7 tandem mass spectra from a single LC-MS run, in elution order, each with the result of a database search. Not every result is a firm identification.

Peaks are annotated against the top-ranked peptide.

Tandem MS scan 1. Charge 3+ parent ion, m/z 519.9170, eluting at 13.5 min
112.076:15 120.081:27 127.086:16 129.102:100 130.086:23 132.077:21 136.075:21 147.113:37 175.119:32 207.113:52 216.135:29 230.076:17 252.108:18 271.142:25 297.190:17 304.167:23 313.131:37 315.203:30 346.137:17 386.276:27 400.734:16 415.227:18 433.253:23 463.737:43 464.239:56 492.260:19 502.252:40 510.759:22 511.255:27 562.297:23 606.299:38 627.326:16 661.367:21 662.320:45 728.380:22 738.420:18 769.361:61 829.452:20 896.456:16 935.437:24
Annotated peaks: 147.113 y1 +K, 662.320 y11 2+, 129.102 y1-H2O, 130.086 y1-NH3, 207.113 a2, 120.081 imm. F, 136.075 imm. Y
Rank 1: SFGQYKYDHEGVK (60%)

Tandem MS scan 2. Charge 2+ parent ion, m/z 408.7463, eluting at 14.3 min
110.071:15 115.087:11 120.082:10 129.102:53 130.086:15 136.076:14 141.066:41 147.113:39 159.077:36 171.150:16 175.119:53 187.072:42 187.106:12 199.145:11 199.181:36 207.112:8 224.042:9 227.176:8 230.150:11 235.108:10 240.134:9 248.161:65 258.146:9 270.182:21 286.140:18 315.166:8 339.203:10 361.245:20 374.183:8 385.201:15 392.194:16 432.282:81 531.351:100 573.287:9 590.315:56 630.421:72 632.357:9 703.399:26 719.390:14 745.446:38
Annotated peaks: 147.113 y1 +K, 248.161 y2 +T, 361.245 y3 +L, 531.351 y4 +K[Acetyl], 630.421 y5 +V, 187.072 b2 +EG, 286.140 b3 +V, 129.102 y1-H2O, 130.086 y1-NH3, 230.150 y2-H2O, 159.077 a2, 258.146 a3, 270.182 int VK[Acetyl]
Rank 1: EGVK[Acetyl]LTK (85%)
Mods: acetylation on K4; Protein match: Long-chain-fatty-acid--CoA ligase (fadD, Q72C31); Protein positions: 501-507; Species: Nitratidesulfovibrio vulgaris

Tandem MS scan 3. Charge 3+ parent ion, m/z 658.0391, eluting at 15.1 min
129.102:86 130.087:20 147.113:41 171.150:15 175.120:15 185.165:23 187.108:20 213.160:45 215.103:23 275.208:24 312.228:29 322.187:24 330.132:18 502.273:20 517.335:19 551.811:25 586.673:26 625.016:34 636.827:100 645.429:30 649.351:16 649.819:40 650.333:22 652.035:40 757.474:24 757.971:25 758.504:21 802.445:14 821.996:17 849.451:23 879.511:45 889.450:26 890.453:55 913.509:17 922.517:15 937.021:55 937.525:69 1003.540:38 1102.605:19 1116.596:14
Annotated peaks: 147.113 y1 +K, 275.208 y2 +K, 517.335 y4 +LE, 645.429 y5 +K, 937.021 y16 2+, 625.016 y16 3+, 849.451 b15 2+, 129.102 y1-H2O, 130.087 y1-NH3, 652.035 precursor-H2O 3+, 937.525 y16 2+ isotope
Rank 1: VWMPDAGRMVIAKLEKK (80%)

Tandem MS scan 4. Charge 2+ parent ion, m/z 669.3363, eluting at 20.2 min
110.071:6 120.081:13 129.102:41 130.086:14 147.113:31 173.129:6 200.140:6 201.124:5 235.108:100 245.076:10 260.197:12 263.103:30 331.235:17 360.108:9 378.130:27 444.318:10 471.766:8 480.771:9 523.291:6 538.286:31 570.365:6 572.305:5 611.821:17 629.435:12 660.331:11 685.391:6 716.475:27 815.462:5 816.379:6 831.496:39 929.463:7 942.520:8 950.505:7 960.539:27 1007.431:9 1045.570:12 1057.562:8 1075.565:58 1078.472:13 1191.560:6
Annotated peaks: -
Rank 1: no reliable match

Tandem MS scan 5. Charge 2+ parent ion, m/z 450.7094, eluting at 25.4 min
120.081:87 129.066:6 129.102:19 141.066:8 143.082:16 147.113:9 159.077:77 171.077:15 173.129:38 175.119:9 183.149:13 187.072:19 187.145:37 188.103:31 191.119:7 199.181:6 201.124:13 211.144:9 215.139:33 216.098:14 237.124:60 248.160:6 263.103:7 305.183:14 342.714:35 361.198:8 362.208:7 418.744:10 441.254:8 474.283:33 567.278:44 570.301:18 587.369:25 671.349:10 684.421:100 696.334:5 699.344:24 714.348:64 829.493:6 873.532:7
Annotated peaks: 147.113 y1 +K, 248.160 y2 +T, 305.183 y3 +G, 567.278 y5 +DF, 714.348 y6 +F, 187.072 b2 +DA, 129.102 y1-H2O, 696.334 y6-H2O, 159.077 a2, 120.081 imm. F
Rank 1: DAFDFGTK (90%)
Mods: none; Protein match: 5'-deoxyadenosine deaminase (dadD, Q6LX61); Protein positions: 329-336; Species: Methanococcus maripaludis

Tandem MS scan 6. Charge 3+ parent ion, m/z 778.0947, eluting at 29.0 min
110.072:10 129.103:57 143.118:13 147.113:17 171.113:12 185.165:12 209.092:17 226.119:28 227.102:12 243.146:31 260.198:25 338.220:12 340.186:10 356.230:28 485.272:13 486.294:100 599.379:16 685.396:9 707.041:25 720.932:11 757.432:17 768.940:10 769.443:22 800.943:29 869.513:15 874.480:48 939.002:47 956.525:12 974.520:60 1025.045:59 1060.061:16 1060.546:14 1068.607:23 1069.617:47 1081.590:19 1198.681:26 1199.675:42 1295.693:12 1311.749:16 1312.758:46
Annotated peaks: 757.432 y13 2+, 800.943 y14 2+ +S, 874.480 y15 2+ +F, 939.002 y16 2+ +E, 974.520 y17 2+ +A, 1025.045 y18 2+ +T, 1081.590 y19 2+ +L, 171.113 b2 +GL, 143.118 a2
Rank 1: GLLTAEFSGTVENRDKVILNR (90%)
Mods: none; Protein match: Selenocysteine-specific elongation factor (selB, Q6LXL4); Protein positions: 443-463; Species: Methanococcus maripaludis
Likely interfering peptide: NKLESLNGVIPEIK/2 at m/z 777.45, with 147.113 y1, 243.146 b2, 260.198 y2, 356.230 b3, 485.272 b4, 486.294 y4, 599.379 y5, 869.513 y8, 1068.607 b10, 1198.681 y11

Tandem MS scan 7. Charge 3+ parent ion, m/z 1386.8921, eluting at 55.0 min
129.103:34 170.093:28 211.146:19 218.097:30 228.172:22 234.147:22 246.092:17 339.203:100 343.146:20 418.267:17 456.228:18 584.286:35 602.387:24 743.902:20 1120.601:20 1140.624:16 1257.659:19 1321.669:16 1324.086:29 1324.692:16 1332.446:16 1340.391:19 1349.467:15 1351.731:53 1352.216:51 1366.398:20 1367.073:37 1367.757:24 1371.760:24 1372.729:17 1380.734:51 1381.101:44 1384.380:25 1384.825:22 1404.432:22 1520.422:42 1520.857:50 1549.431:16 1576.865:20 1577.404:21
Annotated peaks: -
Rank 1: not identified

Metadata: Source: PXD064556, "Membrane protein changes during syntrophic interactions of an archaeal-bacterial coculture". The study's record names Nitratidesulfovibrio vulgaris str. Hildenborough and Methanococcus maripaludis S2. enzyme=trypsin. Instrument and fragmentation method: Orbitrap Exploris 480, HCD.